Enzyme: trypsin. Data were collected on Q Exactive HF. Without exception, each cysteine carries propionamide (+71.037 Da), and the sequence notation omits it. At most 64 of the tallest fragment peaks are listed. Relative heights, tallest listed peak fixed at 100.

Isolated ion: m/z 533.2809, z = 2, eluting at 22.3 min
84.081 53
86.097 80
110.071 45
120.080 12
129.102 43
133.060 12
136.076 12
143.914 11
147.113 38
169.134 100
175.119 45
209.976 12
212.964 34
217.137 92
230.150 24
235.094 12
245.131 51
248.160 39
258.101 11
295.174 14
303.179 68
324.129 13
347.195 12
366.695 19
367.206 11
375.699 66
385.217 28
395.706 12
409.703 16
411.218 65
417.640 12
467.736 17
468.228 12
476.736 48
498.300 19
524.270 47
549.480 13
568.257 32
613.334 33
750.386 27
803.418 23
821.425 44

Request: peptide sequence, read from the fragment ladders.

A precursor at m/z 533.2809 with charge 2+ means a neutral mass of 1064.547 Da.

Take water plus a proton (19.018) as the start and read the y series from the C-terminus:
y1 147.113: +128.095 = K
y2 248.160: +101.047 = T
y3 385.217: +137.057 = H
y4 498.300: +113.083 = L/I
y5 613.334: +115.034 = D
y6 750.386: +137.052 = H
y7 821.425: +71.039 = A
Gap between the last y ion and the whole peptide (MH+): 244.13 = perhaps F + P, or L/I + M (order unknown)

From a start of one proton (1.007), the b ions read from the N-terminal end:
b2 245.131: +244.124 = perhaps F + P, or L/I + M (order unknown)
b? 568.257: +323.126 = perhaps H + W (order unknown)

So far the sequence reads [gap 244.124]AHDLHTK, with masses in place of the unread parts. Leu and Ile weigh the same, so both are written L.

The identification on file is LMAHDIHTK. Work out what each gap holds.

LM accounts for the 244.124 gap (calc. 244.125).
Its calculated mass is 1064.544 Da, and the precursor gives 1064.547.

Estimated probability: 99%
Explained peaks: {"y1": 147.113, "y2": 248.160, "y3": 385.217, "y4": 498.300, "y5": 613.334, "y6": 750.386, "y6^2+": 375.699, "y7": 821.425, "y7^2+": 411.218, "y8^2+": 476.736, "b2": 245.131, "b5": 568.257, "b7^2+": 409.703, "y1-H2O": 129.102, "y2-H2O": 230.150, "y3-H2O": 367.206, "y6-H2O^2+": 366.695, "y7-H2O": 803.418, "y8-H2O^2+": 467.736, "y8-NH3^2+": 468.228, "a2": 217.137, "parent-H2O^2+": 524.270, "int(AHD)": 324.129, "imm K-NH3": 84.081, "imm L/I": 86.097, "imm H": 110.071}